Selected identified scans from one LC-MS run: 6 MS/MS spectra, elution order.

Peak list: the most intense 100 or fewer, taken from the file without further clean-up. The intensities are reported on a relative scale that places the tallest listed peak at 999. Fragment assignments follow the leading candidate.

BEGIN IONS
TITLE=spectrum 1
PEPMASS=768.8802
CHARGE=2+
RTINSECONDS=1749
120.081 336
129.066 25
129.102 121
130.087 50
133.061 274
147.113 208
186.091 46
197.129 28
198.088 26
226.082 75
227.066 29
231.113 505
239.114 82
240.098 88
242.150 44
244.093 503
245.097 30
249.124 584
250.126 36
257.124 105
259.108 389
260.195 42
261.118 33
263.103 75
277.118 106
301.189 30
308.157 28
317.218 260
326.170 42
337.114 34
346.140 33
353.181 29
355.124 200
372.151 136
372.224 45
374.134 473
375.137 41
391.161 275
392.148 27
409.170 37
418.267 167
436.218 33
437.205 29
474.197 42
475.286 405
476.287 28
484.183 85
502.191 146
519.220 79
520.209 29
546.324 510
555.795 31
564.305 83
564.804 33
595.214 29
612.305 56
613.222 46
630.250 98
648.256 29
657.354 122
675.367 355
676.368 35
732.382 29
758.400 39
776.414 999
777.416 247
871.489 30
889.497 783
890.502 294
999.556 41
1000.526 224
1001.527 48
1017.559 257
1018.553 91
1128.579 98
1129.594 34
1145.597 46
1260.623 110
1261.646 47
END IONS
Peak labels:
147.113	y1
260.195	y2
317.218	y3
418.267	y4
475.286	y5
546.324	y6
675.367	y7
776.414	y8
889.497	y9
1017.559	y10
1145.597	y11
1260.623	y12
277.118	b2
392.148	b3
520.209	b4
648.256	b5
129.102	y1-18
130.087	y1-17
657.354	y7-18
758.400	y8-18
871.489	y9-18
999.556	y10-18
1000.526	y10-17
1128.579	y11-17
564.305	y11-18^2
259.108	b2-18
374.134	b3-18
502.191	b4-18
630.250	b5-18
249.124	a2
129.066	int. AG
242.150	int. QL
244.093	int. DQ
257.124	int. QQ
263.103	int. FD
372.151	int. DQQ
391.161	int. FDQ
519.220	int. FDQQ
120.081	F immonium
245.097	int. DQ M+1
250.126	a2 M+1
375.137	b3-18 M+1
476.287	y5 M+1
564.804	y11-18^2 M+1
676.368	y7 M+1
777.416	y8 M+1
890.502	y9 M+1
1001.527	y10-17 M+1
Proposed peptide: EFDQQLTEAGTGLK
Estimated confidence: almost certain

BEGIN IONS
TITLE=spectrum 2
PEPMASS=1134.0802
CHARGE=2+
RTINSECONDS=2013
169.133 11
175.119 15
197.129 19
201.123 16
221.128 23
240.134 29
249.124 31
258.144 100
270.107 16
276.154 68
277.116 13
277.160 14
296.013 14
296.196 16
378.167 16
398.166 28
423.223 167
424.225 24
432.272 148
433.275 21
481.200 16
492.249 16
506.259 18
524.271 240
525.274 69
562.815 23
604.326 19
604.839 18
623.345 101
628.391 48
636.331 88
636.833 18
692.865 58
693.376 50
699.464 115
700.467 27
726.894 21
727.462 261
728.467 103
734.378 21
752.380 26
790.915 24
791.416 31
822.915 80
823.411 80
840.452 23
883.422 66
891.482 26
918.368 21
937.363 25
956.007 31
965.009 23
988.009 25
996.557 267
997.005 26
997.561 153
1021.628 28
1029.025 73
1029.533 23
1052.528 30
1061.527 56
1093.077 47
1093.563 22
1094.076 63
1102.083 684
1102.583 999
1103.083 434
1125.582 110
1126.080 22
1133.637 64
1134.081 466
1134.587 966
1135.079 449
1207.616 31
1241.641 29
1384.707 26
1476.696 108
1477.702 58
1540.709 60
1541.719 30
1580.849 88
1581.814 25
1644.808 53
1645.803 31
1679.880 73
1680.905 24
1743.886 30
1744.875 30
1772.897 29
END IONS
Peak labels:
276.154	y2
423.223	y3
524.271	y4
623.345	y5
752.380	y6
883.422	y7
1540.709	y13
432.272	b3
628.391	b5
727.462	b6
996.557	b9
562.815	b10^2
636.331	b11^2
692.865	b12^2
1644.808	b14
822.915	b14^2
1743.886	b15
258.144	y2-18
506.259	y4-18
734.378	y6-18
1476.696	y13-64
1052.528	b18-17^2
699.464	a6
1102.083	parent-64^2
1125.582	parent-17^2
1134.081	parent^2
169.133	int. PV-28
197.129	int. PV
201.123	int. VT
221.128	int. TF-28
249.124	int. TF
270.107	int. PGD
277.116	int. FE
296.196	int. PVV
378.167	int. TFE
398.166	int. PGDQ
277.160	y2 M+1
424.225	y3 M+1
433.275	b3 M+1
525.274	y4 M+1
636.833	b11^2 M+1
700.467	a6 M+1
728.467	b6 M+1
823.411	b14^2 M+1
997.561	b9 M+1
1102.583	parent-64^2 M+1
1103.083	parent-64^2 M+2
1126.080	parent-17^2 M+1
1134.587	parent^2 M+1
1477.702	y13-64 M+1
1541.719	y13 M+1
1645.803	b14 M+1
1744.875	b15 M+1
Proposed peptide: FKRPVVPGDQM[Oxidation]IMEVTFEK
Estimated confidence: almost certain

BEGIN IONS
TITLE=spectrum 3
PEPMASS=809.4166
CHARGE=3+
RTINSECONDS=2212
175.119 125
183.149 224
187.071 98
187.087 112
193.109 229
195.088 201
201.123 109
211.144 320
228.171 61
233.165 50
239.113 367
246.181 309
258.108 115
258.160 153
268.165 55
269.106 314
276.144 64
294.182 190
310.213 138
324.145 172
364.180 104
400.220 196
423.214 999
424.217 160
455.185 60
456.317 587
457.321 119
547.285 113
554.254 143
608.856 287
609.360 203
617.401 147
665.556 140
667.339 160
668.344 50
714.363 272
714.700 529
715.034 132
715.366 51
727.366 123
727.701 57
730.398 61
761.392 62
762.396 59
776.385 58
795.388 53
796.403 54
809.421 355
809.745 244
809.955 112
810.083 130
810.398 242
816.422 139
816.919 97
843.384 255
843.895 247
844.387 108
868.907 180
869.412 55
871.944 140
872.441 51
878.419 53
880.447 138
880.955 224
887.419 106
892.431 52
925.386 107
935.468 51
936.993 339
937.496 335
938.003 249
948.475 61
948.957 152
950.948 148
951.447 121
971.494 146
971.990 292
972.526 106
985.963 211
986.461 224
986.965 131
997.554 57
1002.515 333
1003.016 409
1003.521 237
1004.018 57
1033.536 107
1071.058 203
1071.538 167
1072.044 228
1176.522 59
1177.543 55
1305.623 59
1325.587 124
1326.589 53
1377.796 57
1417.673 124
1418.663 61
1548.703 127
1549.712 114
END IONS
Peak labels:
246.181	y2
456.317	y4
608.856	y10^2
730.398	y12^2
816.422	y14^2
880.447	y15^2
936.993	y16^2
1002.515	y17^2
714.363	y18^3
776.385	y19^3
423.214	b3
554.254	b4
667.339	b5
795.388	b6
868.907	b14^2
985.963	b16^2
228.171	y2-18
871.944	y15-17^2
258.160	a2
310.213	int. PLV
455.185	int. WHM
424.217	b3 M+1
457.321	y4 M+1
609.360	y10^2 M+1
668.344	b5 M+1
714.700	y18^3 M+1
715.034	y18^3 M+2
715.366	y18^3 M+3
816.919	y14^2 M+1
869.412	b14^2 M+1
872.441	y15-17^2 M+1
880.955	y15^2 M+1
937.496	y16^2 M+1
938.003	y16^2 M+2
986.461	b16^2 M+1
986.965	b16^2 M+2
1003.016	y17^2 M+1
1003.521	y17^2 M+2
1004.018	y17^2 M+3
Proposed peptide: VWHMLQGDQDLREQYAPLVK
Estimated confidence: almost certain

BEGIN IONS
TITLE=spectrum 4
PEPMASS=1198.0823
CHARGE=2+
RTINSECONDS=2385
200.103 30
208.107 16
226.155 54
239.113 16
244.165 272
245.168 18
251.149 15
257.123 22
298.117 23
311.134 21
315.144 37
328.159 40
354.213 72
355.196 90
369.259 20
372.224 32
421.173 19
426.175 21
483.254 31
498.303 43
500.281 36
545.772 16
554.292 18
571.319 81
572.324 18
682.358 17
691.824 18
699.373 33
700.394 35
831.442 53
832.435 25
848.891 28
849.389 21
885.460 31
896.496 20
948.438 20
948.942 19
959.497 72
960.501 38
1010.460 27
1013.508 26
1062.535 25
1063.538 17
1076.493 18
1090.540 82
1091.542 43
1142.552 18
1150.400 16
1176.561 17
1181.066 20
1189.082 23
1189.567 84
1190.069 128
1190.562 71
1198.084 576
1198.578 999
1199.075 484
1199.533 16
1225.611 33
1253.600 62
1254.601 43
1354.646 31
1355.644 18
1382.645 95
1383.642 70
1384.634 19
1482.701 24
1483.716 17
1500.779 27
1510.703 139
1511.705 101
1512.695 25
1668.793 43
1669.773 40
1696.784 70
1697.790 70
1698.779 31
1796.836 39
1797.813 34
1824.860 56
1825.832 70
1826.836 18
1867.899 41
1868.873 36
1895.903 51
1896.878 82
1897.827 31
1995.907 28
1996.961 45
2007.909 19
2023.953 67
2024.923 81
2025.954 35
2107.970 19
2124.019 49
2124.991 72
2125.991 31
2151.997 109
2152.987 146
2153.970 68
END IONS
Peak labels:
244.165	y2
372.224	y3
500.281	y4
571.319	y5
699.373	y6
885.460	y7
1013.508	y8
1142.552	y9
1796.836	y14
1897.827	y15
369.259	b3
498.303	b4
700.394	b6
831.442	b7
959.497	b8
1090.540	b9
545.772	b9^2
1253.600	b10
1382.645	b11
691.824	b11^2
1510.703	b12
1696.784	b13
848.891	b13^2
1824.860	b14
1895.903	b15
948.438	b15^2
2023.953	b16
2151.997	b17
1076.493	b17^2
226.155	y2-18
354.213	y3-18
355.196	y3-17
483.254	y4-17
554.292	y5-17
682.358	y6-17
1062.535	a9
1225.611	a10
1354.646	a11
1482.701	a12
1668.793	a13
1189.082	parent-18^2
1189.567	parent-17^2
1198.084	parent^2
200.103	int. QA
257.123	int. QQ
315.144	int. QW
328.159	int. QAQ
421.173	int. YEQ
245.168	y2 M+1
572.324	y5 M+1
849.389	b13^2 M+1
948.942	b15^2 M+1
960.501	b8 M+1
1063.538	a9 M+1
1091.542	b9 M+1
1190.069	parent-17^2 M+1
1190.562	parent-17^2 M+2
1198.578	parent^2 M+1
1199.075	parent^2 M+2
1254.601	b10 M+1
1355.644	a11 M+1
1383.642	b11 M+1
1384.634	b11 M+2
1483.716	a12 M+1
1511.705	b12 M+1
1512.695	b12 M+2
1697.790	b13 M+1
1698.779	b13 M+2
2152.987	b17 M+1
Proposed peptide: RVLETTMQMYEQWQAQQPK
Estimated confidence: almost certain

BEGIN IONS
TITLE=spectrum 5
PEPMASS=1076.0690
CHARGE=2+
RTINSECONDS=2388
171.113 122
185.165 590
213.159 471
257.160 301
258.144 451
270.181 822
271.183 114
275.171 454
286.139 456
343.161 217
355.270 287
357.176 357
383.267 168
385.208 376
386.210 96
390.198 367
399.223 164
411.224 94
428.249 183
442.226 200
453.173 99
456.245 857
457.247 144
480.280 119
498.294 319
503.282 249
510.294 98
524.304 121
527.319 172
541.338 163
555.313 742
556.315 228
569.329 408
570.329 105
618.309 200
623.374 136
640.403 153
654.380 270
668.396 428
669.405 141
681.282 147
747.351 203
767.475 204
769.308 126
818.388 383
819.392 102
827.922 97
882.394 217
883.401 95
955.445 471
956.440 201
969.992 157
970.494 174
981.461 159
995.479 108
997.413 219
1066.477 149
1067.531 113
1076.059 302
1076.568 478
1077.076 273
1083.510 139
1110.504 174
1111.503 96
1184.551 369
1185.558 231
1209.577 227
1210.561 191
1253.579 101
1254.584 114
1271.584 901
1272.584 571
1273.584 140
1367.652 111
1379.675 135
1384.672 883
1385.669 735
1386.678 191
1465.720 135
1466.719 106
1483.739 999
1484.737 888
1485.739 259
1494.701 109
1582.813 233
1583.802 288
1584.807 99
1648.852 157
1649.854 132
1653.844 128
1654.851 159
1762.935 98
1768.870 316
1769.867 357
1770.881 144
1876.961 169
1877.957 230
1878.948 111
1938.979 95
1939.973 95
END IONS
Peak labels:
275.171	y2
390.198	y3
503.282	y4
618.309	y5
747.351	y6
818.388	y7
955.445	y8
1083.510	y9
1184.551	y10
1271.584	y11
1384.672	y12
1483.739	y13
1582.813	y14
1653.844	y15
1768.870	y16
1938.979	y18
969.992	y18^2
213.159	b2
270.181	b3
383.267	b4
498.294	b5
569.329	b6
668.396	b7
1648.852	b16
1876.961	b18
257.160	y2-18
258.144	y2-17
1066.477	y9-17
1253.579	y11-18
1367.652	y12-17
1465.720	y13-18
480.280	b5-18
185.165	a2
355.270	a4
541.338	a6
640.403	a7
171.113	int. GI
286.139	int. GID
357.176	int. IDQ
385.208	int. VGID
399.223	int. IDAV
453.173	int. HAED
271.183	b3 M+1
386.210	int. VGID M+1
570.329	b6 M+1
669.405	b7 M+1
819.392	y7 M+1
970.494	y18^2 M+1
1185.558	y10 M+1
1254.584	y11-18 M+1
1272.584	y11 M+1
1273.584	y11 M+2
1385.669	y12 M+1
1386.678	y12 M+2
1466.719	y13-18 M+1
1484.737	y13 M+1
1485.739	y13 M+2
1649.854	b16 M+1
1654.851	y15 M+1
1769.867	y16 M+1
1770.881	y16 M+2
1877.957	b18 M+1
1878.948	b18 M+2
1939.973	y18 M+1
Proposed peptide: IVGIDAVVLSTQHAEDIDQK
Estimated confidence: almost certain

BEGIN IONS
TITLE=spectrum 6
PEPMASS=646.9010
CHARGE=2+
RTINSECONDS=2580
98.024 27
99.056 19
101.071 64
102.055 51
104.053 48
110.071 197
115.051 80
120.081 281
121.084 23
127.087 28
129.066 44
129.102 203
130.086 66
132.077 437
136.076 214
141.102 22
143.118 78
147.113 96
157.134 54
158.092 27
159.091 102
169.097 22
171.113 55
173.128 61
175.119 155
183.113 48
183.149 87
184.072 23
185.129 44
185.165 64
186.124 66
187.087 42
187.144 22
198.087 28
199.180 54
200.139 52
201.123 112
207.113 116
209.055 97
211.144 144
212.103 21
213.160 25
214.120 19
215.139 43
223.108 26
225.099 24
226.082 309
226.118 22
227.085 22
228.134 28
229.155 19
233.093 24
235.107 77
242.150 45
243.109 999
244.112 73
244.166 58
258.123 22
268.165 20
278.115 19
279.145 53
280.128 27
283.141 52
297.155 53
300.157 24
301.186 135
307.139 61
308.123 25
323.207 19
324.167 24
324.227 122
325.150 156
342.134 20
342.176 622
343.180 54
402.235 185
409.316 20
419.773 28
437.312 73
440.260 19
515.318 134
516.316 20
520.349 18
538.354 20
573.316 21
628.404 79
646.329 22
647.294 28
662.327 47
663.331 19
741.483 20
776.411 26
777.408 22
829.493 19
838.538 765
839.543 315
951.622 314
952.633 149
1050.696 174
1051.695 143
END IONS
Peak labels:
147.113	y1
244.166	y2
301.186	y3
402.235	y4
515.318	y5
628.404	y6
741.483	y7
838.538	y8
419.773	y8^2
951.622	y9
1050.696	y10
243.109	b2
342.176	b3
129.102	y1-18
130.086	y1-17
225.099	b2-18
226.082	b2-17
324.167	b3-18
325.150	b3-17
183.149	int. LP-28
185.165	int. VL-28
187.144	int. LT-28
200.139	int. QV-28
211.144	int. LP
213.160	int. VL
215.139	int. LT
228.134	int. QV
324.227	int. LPL
437.312	int. LPLI
101.071	Q immonium
227.085	b2-17 M+1
244.112	b2 M+1
343.180	b3 M+1
516.316	y5 M+1
839.543	y8 M+1
952.633	y9 M+1
1051.695	y10 M+1
Proposed peptide: NQVLPLILTGPK
Estimated confidence: almost certain

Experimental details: Taxonomy: Salmonella enterica subsp. enterica serovar Cerro. Sample details: strain: Cerro 87; material: cell lysate pull-down; medium: LB; treatment: PT-modified DNA probe B12 pull-down. The protease used was trypsin. Instrument = Q Exactive.